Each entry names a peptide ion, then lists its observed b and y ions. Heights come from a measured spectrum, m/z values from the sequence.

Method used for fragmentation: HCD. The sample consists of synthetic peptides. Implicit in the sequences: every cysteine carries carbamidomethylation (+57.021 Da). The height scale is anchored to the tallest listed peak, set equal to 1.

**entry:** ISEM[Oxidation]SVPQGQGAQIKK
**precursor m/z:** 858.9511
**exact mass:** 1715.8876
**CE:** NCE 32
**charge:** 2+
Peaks
147.113 ; intensité 0.02 y1
201.123 ; intensité 0.02 b2
275.208 ; intensité 0.04 y2
330.166 ; intensité 0.03 b3
388.292 ; intensité 0.02 y3
477.201 ; intensité 0.04 b4
516.350 ; intensité 0.02 y4
527.804 ; intensité 0.04 y10++
564.233 ; intensité 0.02 b5
587.388 ; intensité 0.01 y5
644.409 ; intensité 0.05 y6
663.302 ; intensité 0.03 b6
694.372 ; intensité 0.01 y13++
758.893 ; intensité 0.01 y14++
772.468 ; intensité 0.01 y7
802.409 ; intensité 0.02 y15++
829.489 ; intensité 0.09 y8
957.548 ; intensité 0.02 y9
1054.600 ; intensité 1.00 y10
1153.669 ; intensité 0.04 y11
1240.701 ; intensité 0.06 y12
$$$$

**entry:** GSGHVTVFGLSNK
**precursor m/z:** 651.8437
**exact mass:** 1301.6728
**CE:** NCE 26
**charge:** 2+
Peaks
147.113 ; intensité 0.16 y1
261.156 ; intensité 0.11 y2
339.141 ; intensité 0.53 b4
348.188 ; intensité 0.28 y3
438.210 ; intensité 0.68 b5
461.272 ; intensité 0.07 y4
518.293 ; intensité 0.19 y5
539.257 ; intensité 0.14 b6
551.306 ; intensité 0.37 y10++
579.817 ; intensité 0.25 y11++
623.333 ; intensité 0.07 y12++
638.326 ; intensité 0.18 b7
665.362 ; intensité 0.40 y6
764.430 ; intensité 0.16 y7
785.394 ; intensité 0.19 b8
842.416 ; intensité 0.12 b9
865.478 ; intensité 1.00 y8
955.500 ; intensité 0.26 b10
964.546 ; intensité 0.65 y9
1042.532 ; intensité 0.16 b11
$$$$

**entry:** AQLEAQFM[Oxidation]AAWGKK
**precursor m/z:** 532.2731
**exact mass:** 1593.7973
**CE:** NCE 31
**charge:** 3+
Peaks
147.113 ; intensité 0.13 y1
200.103 ; intensité 1.00 b2
275.208 ; intensité 0.05 y2
313.187 ; intensité 0.09 b3
330.695 ; intensité 0.01 y6++
332.229 ; intensité 0.18 y3
404.213 ; intensité 0.02 y7++
442.230 ; intensité 0.10 b4
477.747 ; intensité 0.12 y8++
513.267 ; intensité 0.02 b5
518.309 ; intensité 0.23 y4
541.776 ; intensité 0.09 y9++
577.295 ; intensité 0.58 y10++
589.346 ; intensité 0.14 y5
641.325 ; intensité 0.02 b6
641.816 ; intensité 0.36 y11++
660.383 ; intensité 0.33 y6
698.358 ; intensité 0.99 y12++
762.387 ; intensité 0.02 y13++
788.394 ; intensité 0.04 b7
807.418 ; intensité 0.19 y7
954.487 ; intensité 0.35 y8
1082.545 ; intensité 0.08 y9
1153.582 ; intensité 0.13 y10
$$$$

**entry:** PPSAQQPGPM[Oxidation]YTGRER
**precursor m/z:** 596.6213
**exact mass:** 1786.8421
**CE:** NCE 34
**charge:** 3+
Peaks
175.119 ; intensité 0.32 y1
195.113 ; intensité 0.12 b2
259.146 ; intensité 0.05 y4++
282.145 ; intensité 0.10 b3
304.162 ; intensité 0.08 y2
353.182 ; intensité 0.10 b4
391.201 ; intensité 0.05 y6++
481.241 ; intensité 0.30 b5
513.245 ; intensité 0.10 y8++
517.284 ; intensité 0.05 y4
541.756 ; intensité 0.05 y9++
590.282 ; intensité 1.00 y10++
609.299 ; intensité 0.30 b6
618.332 ; intensité 0.05 y5
654.312 ; intensité 0.20 y11++
718.341 ; intensité 0.20 y12++
753.860 ; intensité 0.35 y13++
763.373 ; intensité 0.12 b8
781.395 ; intensité 0.05 y6
797.376 ; intensité 0.70 y14++
807.372 ; intensité 0.02 b15++
845.902 ; intensité 0.90 y15++
1179.557 ; intensité 0.05 y10
$$$$

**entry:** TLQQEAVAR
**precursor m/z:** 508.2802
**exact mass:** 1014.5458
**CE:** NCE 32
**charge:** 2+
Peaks
175.119 ; intensité 0.15 y1
215.139 ; intensité 0.43 b2
246.156 ; intensité 0.45 y2
343.198 ; intensité 0.10 b3
345.224 ; intensité 0.23 y3
401.214 ; intensité 0.14 y7++
416.262 ; intensité 0.45 y4
457.756 ; intensité 0.04 y8++
471.256 ; intensité 0.03 b4
545.304 ; intensité 0.58 y5
600.299 ; intensité 0.02 b5
673.363 ; intensité 0.91 y6
801.421 ; intensité 1.00 y7
914.505 ; intensité 0.02 y8
$$$$

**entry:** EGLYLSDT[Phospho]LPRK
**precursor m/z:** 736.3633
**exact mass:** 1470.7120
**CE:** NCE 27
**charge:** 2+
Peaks
147.113 ; intensité 0.08 y1
187.071 ; intensité 0.23 b2
300.155 ; intensité 0.51 b3
400.267 ; intensité 1.00 y3
463.219 ; intensité 0.34 b4
505.258 ; intensité 0.46 y8++
513.351 ; intensité 0.32 y4
576.303 ; intensité 0.21 b5
586.789 ; intensité 0.54 y9++
643.331 ; intensité 0.17 y10++
663.335 ; intensité 0.06 b6
671.842 ; intensité 0.14 y11++
694.365 ; intensité 0.11 y5
778.362 ; intensité 0.09 b7
809.392 ; intensité 0.14 y6
896.424 ; intensité 0.94 y7
1009.508 ; intensité 0.65 y8
1172.571 ; intensité 0.30 y9
1325.614 ; intensité 0.05 b11
$$$$

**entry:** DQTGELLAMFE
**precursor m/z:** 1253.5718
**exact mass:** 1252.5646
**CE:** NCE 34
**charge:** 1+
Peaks
148.060 ; intensité 0.05 y1
244.093 ; intensité 0.72 b2
295.129 ; intensité 0.54 y2
345.140 ; intensité 0.46 b3
402.162 ; intensité 0.21 b4
426.169 ; intensité 0.25 y3
497.206 ; intensité 0.04 y4
531.205 ; intensité 1.00 b5
610.291 ; intensité 0.09 y5
644.289 ; intensité 0.91 b6
723.375 ; intensité 0.03 y6
757.373 ; intensité 0.54 b7
828.410 ; intensité 0.80 b8
959.450 ; intensité 0.11 b9
$$$$

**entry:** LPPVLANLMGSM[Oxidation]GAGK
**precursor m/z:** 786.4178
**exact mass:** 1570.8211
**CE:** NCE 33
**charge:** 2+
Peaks
147.113 ; intensité 0.05 y1
204.134 ; intensité 0.08 y2
211.144 ; intensité 0.30 b2
275.171 ; intensité 0.02 y3
308.197 ; intensité 0.09 b3
332.193 ; intensité 0.06 y4
407.265 ; intensité 0.21 b4
479.228 ; intensité 0.03 y5
520.349 ; intensité 0.09 b5
566.260 ; intensité 0.04 y6
591.386 ; intensité 0.05 b6
623.282 ; intensité 0.15 y7
681.349 ; intensité 0.10 y14++
705.429 ; intensité 0.04 b7
729.876 ; intensité 1.00 y15++
754.322 ; intensité 0.13 y8
818.513 ; intensité 0.02 b8
867.406 ; intensité 0.07 y9
949.554 ; intensité 0.01 b9
981.449 ; intensité 0.11 y10
1052.486 ; intensité 0.17 y11
1165.570 ; intensité 0.12 y12
1264.639 ; intensité 0.03 y13
1361.692 ; intensité 0.36 y14
$$$$

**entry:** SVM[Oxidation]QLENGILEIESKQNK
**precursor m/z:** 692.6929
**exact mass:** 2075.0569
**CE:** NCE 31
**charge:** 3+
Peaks
147.113 ; intensité 0.34 y1
187.108 ; intensité 0.87 b2
261.156 ; intensité 0.36 y2
302.674 ; intensité 0.04 y5++
334.143 ; intensité 0.49 b3
389.214 ; intensité 0.15 y3
423.738 ; intensité 0.19 y7++
462.202 ; intensité 0.23 b4
488.259 ; intensité 0.17 y8++
517.309 ; intensité 0.19 y4
544.801 ; intensité 0.26 y9++
575.286 ; intensité 0.06 b5
604.341 ; intensité 0.79 y5
629.854 ; intensité 0.13 y11++
686.875 ; intensité 0.19 y12++
704.328 ; intensité 0.04 b6
733.384 ; intensité 0.94 y6
751.396 ; intensité 0.57 y13++
807.938 ; intensité 0.51 y14++
846.468 ; intensité 1.00 y7
871.968 ; intensité 0.21 y15++
875.393 ; intensité 0.19 b8
945.485 ; intensité 0.28 y16++
975.511 ; intensité 0.68 y8
1088.595 ; intensité 0.77 y9
1258.700 ; intensité 0.09 y11
$$$$